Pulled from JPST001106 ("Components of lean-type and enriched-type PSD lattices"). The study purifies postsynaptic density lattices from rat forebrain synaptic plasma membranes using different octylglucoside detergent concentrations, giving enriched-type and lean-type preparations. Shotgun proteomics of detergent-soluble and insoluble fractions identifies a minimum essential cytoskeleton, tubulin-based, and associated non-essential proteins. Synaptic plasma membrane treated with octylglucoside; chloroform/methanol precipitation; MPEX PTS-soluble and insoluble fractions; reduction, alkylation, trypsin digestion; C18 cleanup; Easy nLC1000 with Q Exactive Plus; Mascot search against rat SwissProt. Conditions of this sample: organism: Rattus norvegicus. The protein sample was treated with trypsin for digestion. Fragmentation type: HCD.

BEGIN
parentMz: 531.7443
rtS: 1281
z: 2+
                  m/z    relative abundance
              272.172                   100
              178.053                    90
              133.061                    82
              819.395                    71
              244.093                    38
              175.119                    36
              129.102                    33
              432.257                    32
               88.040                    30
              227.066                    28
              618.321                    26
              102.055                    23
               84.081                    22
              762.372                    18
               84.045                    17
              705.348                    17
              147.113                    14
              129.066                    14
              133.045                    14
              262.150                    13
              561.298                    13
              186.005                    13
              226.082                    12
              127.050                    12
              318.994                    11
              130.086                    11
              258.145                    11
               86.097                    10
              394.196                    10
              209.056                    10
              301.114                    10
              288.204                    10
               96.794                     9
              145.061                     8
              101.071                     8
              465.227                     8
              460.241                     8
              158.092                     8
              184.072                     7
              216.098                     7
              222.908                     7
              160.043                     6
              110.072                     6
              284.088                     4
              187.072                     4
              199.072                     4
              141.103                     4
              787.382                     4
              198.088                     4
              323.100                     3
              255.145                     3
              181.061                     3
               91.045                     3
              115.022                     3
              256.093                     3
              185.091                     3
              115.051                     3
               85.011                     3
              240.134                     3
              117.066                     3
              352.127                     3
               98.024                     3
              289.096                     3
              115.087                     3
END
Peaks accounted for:
175.119 y1
262.150 y2
432.257 y4
561.298 y5
618.321 y6
705.348 y7
762.372 y8
819.395 y9
244.093 b2
301.114 b3
158.092 y1-NH3
465.227 y10-H2O++
226.082 b2-H2O
227.066 b2-NH3
284.088 b3-NH3
88.040 a1
216.098 a2
240.134 int. GLS-H2O
258.145 int. GLS
84.045 imm E-H2O
86.097 imm L/I
101.071 imm Q
102.055 imm E
Possible identities:
  DQGGSGEGLSR | confident
Modifications: none
Elemental formula: C40H67N15O19
Share of listed intensity explained: 44%
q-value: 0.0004
Precursor neutral mass: 1061.474 Da
Order not fixed by the main ion series: D1-Q2, G8-L9